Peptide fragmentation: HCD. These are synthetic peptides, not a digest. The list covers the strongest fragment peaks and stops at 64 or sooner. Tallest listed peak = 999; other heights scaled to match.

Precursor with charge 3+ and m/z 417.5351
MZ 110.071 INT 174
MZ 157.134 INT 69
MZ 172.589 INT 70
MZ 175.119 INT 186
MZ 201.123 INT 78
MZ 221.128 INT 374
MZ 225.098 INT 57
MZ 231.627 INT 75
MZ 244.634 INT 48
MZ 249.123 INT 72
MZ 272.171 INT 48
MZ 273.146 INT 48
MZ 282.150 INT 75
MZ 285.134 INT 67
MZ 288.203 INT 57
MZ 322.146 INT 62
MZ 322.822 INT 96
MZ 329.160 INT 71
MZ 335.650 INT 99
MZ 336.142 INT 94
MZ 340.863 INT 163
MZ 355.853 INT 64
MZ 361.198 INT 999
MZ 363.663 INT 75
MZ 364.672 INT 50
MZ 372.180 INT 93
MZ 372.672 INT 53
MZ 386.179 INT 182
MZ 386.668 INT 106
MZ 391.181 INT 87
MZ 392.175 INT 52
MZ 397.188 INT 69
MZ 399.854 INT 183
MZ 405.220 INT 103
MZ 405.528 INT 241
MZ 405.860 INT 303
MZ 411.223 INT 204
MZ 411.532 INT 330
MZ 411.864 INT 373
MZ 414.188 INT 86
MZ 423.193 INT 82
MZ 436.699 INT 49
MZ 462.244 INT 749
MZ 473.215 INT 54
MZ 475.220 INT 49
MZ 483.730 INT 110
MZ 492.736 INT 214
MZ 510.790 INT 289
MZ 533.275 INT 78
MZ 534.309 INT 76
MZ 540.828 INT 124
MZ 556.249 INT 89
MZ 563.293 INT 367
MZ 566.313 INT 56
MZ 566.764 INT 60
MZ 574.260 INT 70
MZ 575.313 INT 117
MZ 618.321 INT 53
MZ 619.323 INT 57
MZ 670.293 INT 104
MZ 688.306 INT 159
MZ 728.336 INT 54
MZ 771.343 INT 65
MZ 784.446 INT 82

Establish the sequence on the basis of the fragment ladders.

For the precursor at m/z 417.5351 in charge state 3+, the neutral mass is 1249.583 Da.

Series: y; read from: C-terminus; start: water plus a proton (19.018):
y1 175.119: +156.101 = R
y2 361.198: +186.079 = W
y3 462.244: +101.046 = T
y4 563.293: +101.049 = T
MH+ minus the last y ion: 687.30 = residues not identified by this step

b ladder, read from the N-terminal end, beginning with a proton (1.007):
b2 249.123: +248.116 = a gap (could be F + T, in either order)
b3 386.179: +137.056 = H
b4 473.215: +87.036 = S
b5 574.260: +101.045 = T
b6 688.306: +114.046 = N

The steps fix <gap 248.116>HSTNTTWR, where a mass stands for residues that they leave open.

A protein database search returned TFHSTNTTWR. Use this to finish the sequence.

The gap of 248.116 is TF, calculated 248.116.
The whole peptide comes to 1249.584 Da, against 1249.583 measured.

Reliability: secure
Fragment annotation: {"110.071": "Imm-H", "172.589": "y2-NH3²⁺", "175.119": "y1", "221.128": "a2", "225.098": "internal-HS", "231.627": "y3²⁺", "249.123": "b2", "273.146": "y4-H2O²⁺", "282.150": "y4²⁺", "285.134": "internal-FH", "335.650": "b6-H2O²⁺", "336.142": "b6-NH3²⁺", "361.198": "y2", "386.179": "b3", "386.668": "b7-NH3²⁺", "411.532": "precursor-H2O³⁺", "411.864": "precursor-NH3³⁺", "436.699": "b8-H2O²⁺", "462.244": "y3", "473.215": "b4", "492.736": "y8-H2O²⁺", "556.249": "b5-H2O", "563.293": "y4", "566.764": "y9-NH3²⁺", "574.260": "b5", "670.293": "b6-H2O", "688.306": "b6", "771.343": "b7-H2O"}